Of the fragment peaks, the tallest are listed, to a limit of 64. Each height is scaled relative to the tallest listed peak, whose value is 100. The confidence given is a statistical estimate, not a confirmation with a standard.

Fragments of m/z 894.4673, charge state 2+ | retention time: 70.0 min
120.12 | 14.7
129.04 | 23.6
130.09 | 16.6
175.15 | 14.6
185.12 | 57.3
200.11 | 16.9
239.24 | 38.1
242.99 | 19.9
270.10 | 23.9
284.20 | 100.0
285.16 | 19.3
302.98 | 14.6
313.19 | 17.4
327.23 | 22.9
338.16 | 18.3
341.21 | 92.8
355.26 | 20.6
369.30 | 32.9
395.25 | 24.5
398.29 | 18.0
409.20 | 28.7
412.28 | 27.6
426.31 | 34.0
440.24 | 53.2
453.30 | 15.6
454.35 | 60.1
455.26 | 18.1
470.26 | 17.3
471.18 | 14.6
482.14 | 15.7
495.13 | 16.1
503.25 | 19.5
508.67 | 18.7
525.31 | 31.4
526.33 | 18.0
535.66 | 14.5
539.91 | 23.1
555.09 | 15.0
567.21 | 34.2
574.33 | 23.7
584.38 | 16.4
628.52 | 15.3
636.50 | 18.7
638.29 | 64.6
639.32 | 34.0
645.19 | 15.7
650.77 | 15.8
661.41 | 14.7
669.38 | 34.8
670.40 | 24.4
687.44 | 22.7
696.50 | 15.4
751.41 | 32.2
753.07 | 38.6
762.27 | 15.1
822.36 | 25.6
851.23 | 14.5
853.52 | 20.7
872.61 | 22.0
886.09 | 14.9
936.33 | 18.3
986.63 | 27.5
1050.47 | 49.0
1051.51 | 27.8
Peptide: IAVIGVGGAGGNAIANMM(+15.99)R
Certainty: low
Other candidates: IAVIGVGGAGGNAIANM(+15.99)MR (low)
Too few site-determining ions to place the modification firmly.
Measured neutral mass: 1786.920 Da
Assigned peaks under the best match:
  284.20 b3
  638.29 y5
  454.35 b5
  185.12 b2
  1050.47 y10
  753.07 y16^2
  567.21 y4
  639.32 y5 13C
  426.31 a5
  369.30 a4
  751.41 y6
  1051.51 y10 13C
  822.36 y7
  936.33 y8
  455.26 b5 13C
  453.30 y3
  696.50 y15^2
  175.15 y1

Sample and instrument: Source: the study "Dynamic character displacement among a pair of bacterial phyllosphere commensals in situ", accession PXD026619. Species listed for the study: Rhizobium sp. Leaf68 and Sphingomonas sp. Leaf257. Protein cleavage by trypsin. Note that the data were acquired on Orbitrap Fusion with HCD fragmentation. Low-resolution MS/MS; allow 0.5 m/z on fragment masses.